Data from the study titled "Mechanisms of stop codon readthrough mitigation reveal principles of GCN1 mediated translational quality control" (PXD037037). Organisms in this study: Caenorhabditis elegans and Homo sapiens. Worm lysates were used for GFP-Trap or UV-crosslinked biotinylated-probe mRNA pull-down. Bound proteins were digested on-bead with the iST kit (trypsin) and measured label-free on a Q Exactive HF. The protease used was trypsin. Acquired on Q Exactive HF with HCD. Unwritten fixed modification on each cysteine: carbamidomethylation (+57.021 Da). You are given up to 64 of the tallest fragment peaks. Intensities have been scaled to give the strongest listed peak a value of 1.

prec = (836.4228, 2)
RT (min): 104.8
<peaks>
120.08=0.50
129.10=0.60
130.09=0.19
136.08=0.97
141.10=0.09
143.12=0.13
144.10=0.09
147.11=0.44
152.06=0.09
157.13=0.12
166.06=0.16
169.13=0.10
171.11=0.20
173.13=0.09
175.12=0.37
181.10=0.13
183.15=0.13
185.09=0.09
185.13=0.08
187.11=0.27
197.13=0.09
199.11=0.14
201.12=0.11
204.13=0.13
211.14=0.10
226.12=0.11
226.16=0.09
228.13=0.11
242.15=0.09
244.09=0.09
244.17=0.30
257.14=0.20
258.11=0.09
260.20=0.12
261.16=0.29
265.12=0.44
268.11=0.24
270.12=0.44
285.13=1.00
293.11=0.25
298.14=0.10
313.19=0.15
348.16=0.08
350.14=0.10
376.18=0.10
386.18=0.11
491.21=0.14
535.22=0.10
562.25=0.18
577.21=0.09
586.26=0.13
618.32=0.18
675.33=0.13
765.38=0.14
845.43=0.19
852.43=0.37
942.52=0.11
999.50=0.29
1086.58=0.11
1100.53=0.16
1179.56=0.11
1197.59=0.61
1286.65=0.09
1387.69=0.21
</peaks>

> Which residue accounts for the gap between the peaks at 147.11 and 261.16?
The distance between the peaks is 114.05, which fits the residue mass of asparagine (N), 114.04.

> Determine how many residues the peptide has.
It has 15 residues.

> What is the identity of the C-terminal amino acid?
Lysine (K)

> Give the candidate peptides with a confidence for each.
FHTEALQGLLADDNK
Probability correct: 99%

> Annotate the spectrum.
120.08: Imm-F, 129.10: y1-H2O, 130.09: y1-NH3, 147.11: y1, 257.14: a2, 261.16: y2, 285.13: b2, 313.19: ALQ internal, 376.18: y3, 386.18: b3, 491.21: y4, 562.25: y5, 586.26: b5, 675.33: y6, 845.43: y8, 1086.58: y10, 1286.65: y12, 1387.69: y13

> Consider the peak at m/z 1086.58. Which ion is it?
m/z 1086.58 corresponds to y10, i.e. the last 10 residues (LQGLLADDNK), charge 1+.

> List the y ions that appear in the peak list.
y1, y2, y3, y4, y5, y6, y8, y10, y12 and y13.